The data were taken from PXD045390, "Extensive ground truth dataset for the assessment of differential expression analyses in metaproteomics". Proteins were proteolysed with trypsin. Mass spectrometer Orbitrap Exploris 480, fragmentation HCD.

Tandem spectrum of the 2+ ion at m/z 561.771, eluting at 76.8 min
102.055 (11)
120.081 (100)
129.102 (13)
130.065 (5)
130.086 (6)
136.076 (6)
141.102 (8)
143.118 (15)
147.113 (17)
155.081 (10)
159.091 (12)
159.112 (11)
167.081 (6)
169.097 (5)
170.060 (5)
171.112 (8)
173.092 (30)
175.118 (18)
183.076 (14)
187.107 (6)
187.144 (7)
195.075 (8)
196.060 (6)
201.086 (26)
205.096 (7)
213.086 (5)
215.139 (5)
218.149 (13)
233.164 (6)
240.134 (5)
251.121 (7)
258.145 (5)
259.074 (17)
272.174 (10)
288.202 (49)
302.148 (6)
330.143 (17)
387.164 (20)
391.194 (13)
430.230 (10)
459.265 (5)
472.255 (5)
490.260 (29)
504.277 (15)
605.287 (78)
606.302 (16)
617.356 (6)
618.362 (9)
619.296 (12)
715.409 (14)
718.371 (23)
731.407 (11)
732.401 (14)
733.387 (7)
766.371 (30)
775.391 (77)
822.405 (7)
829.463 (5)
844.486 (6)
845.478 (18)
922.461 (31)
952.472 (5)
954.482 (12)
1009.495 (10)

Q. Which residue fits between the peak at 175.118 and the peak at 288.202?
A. A residue mass of 113.084, that of leucine or isoleucine (L/I), matches the observed gap of 113.084.

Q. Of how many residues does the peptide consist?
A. Residues: 10.

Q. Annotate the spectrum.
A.
  175.118 y1 +R
  288.202 y2 +I
  490.260 y4 +SD
  605.287 y5 +D
  718.371 y6 +I
  775.391 y7 +G
  922.461 y8 +F
  201.086 b2 +EA
  472.255 y4-H2O
  183.076 b2-H2O
  330.143 b3-H2O
  387.164 b4-H2O
  102.055 a1
  173.092 a2
  205.096 FG internal
  120.081 imm F

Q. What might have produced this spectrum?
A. EAFGIDSDIR [probable]
Probably mixed in: LGSVFEVTDR/2 at m/z 561.79, with b2 171.112, b3 258.145, y3 391.194, b5 504.277, y6 766.371, y8 952.472, y9 1009.495